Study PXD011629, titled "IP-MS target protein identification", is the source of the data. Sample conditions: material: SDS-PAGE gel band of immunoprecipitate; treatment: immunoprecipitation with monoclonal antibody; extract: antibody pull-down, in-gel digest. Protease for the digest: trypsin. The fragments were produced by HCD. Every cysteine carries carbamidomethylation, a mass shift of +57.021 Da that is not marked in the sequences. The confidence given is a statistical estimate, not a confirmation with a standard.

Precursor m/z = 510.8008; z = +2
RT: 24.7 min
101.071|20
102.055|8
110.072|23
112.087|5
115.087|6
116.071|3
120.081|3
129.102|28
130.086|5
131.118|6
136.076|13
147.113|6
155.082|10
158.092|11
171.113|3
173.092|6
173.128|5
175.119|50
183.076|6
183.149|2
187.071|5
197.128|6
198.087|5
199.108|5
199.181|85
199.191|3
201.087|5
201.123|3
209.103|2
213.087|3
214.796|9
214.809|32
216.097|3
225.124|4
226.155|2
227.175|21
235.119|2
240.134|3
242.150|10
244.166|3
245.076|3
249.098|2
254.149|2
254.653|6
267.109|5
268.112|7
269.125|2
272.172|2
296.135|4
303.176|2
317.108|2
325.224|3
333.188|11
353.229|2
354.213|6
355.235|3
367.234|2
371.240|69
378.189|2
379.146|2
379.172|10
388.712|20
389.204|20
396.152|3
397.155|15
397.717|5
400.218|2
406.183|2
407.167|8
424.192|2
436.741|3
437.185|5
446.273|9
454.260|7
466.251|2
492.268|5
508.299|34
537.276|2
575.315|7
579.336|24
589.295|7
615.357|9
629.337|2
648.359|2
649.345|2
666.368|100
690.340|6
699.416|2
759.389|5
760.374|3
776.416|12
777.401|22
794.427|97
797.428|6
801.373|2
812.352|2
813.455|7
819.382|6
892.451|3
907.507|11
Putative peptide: LLQSAHPVR
Estimated probability: 0.99
Modified residues: none; Calculated monoisotopic mass: 1019.5876 Da; Error: -0.6 ppm; Bonds covered: 7 of 8; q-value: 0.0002; From protein: Anaphase-promoting complex subunit 1 (ANAPC1, Q9H1A4); Location: 1040-1048; Taxon: Homo sapiens; Order not fixed by the main ion series: P7-V8
Peak labels: 101.071: imm Q, 110.072: imm H, 112.087: imm R-17, 158.092: y1-17, 175.119: y1, 197.128: int PV, 198.087: int QS-18, 199.181: a2, 209.103: int AH, 216.097: int QS, 227.175: b2, 235.119: int HP, 242.150: int LQ, 254.653: y4(2+), 296.135: int SAH, 353.229: y3-18, 354.213: y3-17, 355.235: b3, 371.240: y3, 388.712: y7-18(2+), 389.204: y7-17(2+), 397.717: y7(2+), 400.218: int LQSA, 424.192: int QSAH, 454.260: y8(2+), 508.299: y4, 579.336: y5, 648.359: y6-18, 649.345: y6-17, 666.368: y6, 776.416: y7-18, 777.401: y7-17, 794.427: y7, 907.507: y8